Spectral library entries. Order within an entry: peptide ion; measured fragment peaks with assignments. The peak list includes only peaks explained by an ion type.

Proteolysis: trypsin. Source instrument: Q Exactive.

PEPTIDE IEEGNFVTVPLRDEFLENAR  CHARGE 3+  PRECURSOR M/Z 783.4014
(1053.53, 100.0)(y(18)++) (830.44, 78.5)(y(14)++ iso1)
(780.41, 71.6)(y(13)++) (215.14, 70.7)(a(2)+)
(829.95, 61.2)(y(14)++) (989.02, 57.2)(y(17)++)
(1118.56, 51.4)(y(19)++ iso1) (680.35, 47.3)(y(11)++)
(243.13, 44.1)(b(2)+) (903.48, 42.7)(y(15)++)
(172.07, 40.9)(int. GN) (1118.06, 25.7)(y(19)++)
(175.12, 24.3)(y(1)+) (960.51, 19.3)(y(16)++)
(729.89, 16.8)(y(12)++) (120.08, 16.6)(Imm-F)
(1045.02, 14.5)(y(18)-NH3++) (1343.68, 13.8)(y(11)-NH3+ iso1)
(1044.53, 13.0)(y(18)-H2O++) (1109.55, 13.0)(y(19)-NH3++)
(261.16, 10.7)(int. FL) (233.16, 10.3)(int. FL-CO)
(1342.68, 10.2)(y(11)-NH3+) (390.20, 9.2)(int. EFL)
(102.06, 8.7)(Imm-E) (526.21, 8.7)(b(5)-NH3+)
(878.44, 8.4)(y(7)+) (372.18, 5.3)(b(3)+)
(197.13, 5.3)(int. VP) (1109.05, 4.9)(y(19)-H2O++)
(283.10, 4.9)(int. EGN-H2O) (980.49, 4.6)(y(17)-NH3++)
(301.11, 4.6)(int. EGN) (173.13, 4.5)(int. VT-CO)
(360.20, 4.3)(y(3)+) (183.11, 4.2)(int. VT-H2O)
(671.84, 3.9)(y(11)-NH3++) (259.09, 3.4)(int. EE)
(144.08, 3.4)(int. GN-CO) (749.39, 3.3)(y(6)+)
(316.11, 3.0)(int. EEG) (277.12, 3.0)(int. EF)
(231.10, 2.8)(int. EE-CO) (201.12, 2.7)(int. VT)
How sure: confident, 99%

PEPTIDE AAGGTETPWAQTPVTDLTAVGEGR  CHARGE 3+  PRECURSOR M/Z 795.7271
(1214.64, 100.0)(y(12)+) (689.36, 88.0)(y(7)+)
(1018.52, 64.5)(y(10)+) (418.20, 58.4)(y(4)+)
(517.28, 45.3)(y(5)+) (588.32, 42.8)(y(6)+)
(802.45, 42.6)(y(8)+) (169.13, 37.8)(int. PV-CO)
(413.20, 29.5)(int. PVTD) (917.47, 29.1)(y(9)+)
(570.25, 26.6)(b(7)-H2O+) (197.13, 25.8)(int. PV)
(284.14, 25.4)(int. PW) (232.14, 24.2)(y(2)+)
(483.24, 21.4)(int. PWAQ) (355.17, 20.1)(int. PWA)
(115.09, 19.5)(a(2)+) (175.12, 18.7)(y(1)+)
(1117.58, 18.6)(y(11)+) (143.08, 18.2)(b(2)+)
(871.39, 17.5)(b(9)+) (942.43, 16.0)(b(10)+)
(584.28, 16.0)(int. PWAQT) (200.10, 9.1)(b(3)+)
(159.09, 8.1)(Imm-W) (280.16, 8.0)(int. TPV-H2O)
(1153.54, 7.9)(b(12)-H2O+) (101.07, 7.5)(Imm-Q)
(298.18, 7.5)(int. TPV) (598.82, 7.0)(y(12)-H2O++)
(358.17, 6.8)(b(5)+) (685.33, 6.5)(b(8)+)
(340.16, 6.4)(b(5)-H2O+) (102.06, 6.1)(Imm-E)
(608.32, 6.0)(y(12)++ iso1) (1315.67, 5.9)(y(13)+)
(1070.50, 5.6)(b(11)+) (1154.52, 5.6)(b(12)-NH3+)
(199.11, 5.5)(int. TP) (890.46, 5.5)(y(17)-H2O++)
(607.82, 5.4)(y(12)++) (361.18, 5.4)(y(3)+)
(256.15, 4.7)(int. PW-CO) (487.22, 4.6)(b(6)+)
(469.21, 4.5)(b(6)-H2O+)
How sure: confident, 99%

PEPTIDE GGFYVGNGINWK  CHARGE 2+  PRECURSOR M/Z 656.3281
(120.08, 100.0)(Imm-F) (136.08, 64.4)(Imm-Y)
(788.40, 42.0)(y(7)+) (262.12, 30.6)(b(3)+)
(887.47, 19.9)(y(8)+) (447.23, 16.8)(y(3)+)
(397.19, 12.2)(a(4)+) (333.19, 11.4)(y(2)+)
(129.10, 10.3)(y(1)-H2O+) (1050.53, 9.1)(y(9)+)
(316.17, 8.0)(y(2)-NH3+) (147.11, 7.9)(y(1)+)
(425.18, 7.1)(b(4)+) (865.41, 7.1)(b(9)+)
(617.34, 4.5)(y(5)+) (159.09, 4.5)(Imm-W)
(301.13, 3.7)(int. NW) (430.21, 3.6)(y(3)-NH3+)
(771.38, 3.5)(y(7)-NH3+) (731.39, 3.3)(y(6)+)
(320.16, 3.3)(int. YVG) (130.09, 2.8)(y(1)-NH3+)
(273.13, 2.8)(int. NW-CO) (229.09, 2.2)(int. GNG)
How sure: confident, 99%

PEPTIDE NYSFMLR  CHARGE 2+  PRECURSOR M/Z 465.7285
(653.34, 100.0)(y(5)+) (120.08, 66.9)(Imm-F)
(136.08, 59.3)(Imm-Y) (250.12, 51.4)(a(2)+)
(566.31, 37.2)(y(4)+) (175.12, 24.5)(y(1)+)
(419.24, 17.9)(y(3)+) (207.11, 11.6)(int. SF-CO)
(288.20, 10.4)(y(2)+) (261.09, 10.1)(b(2)-NH3+)
(636.31, 9.5)(y(5)-NH3+) (271.18, 9.3)(y(2)-NH3+)
(235.11, 8.9)(int. SF) (278.11, 7.9)(b(2)+)
(402.22, 6.4)(y(3)-NH3+) (104.05, 6.0)(Imm-M)
(366.15, 6.0)(int. SFM) (635.33, 3.7)(y(5)-H2O+)
(217.10, 3.7)(int. SF-H2O) (158.09, 2.3)(y(1)-NH3+)
(112.09, 1.2)(Imm-R-NH3) (347.13, 1.2)(b(3)-H2O+)
How sure: confident, 99%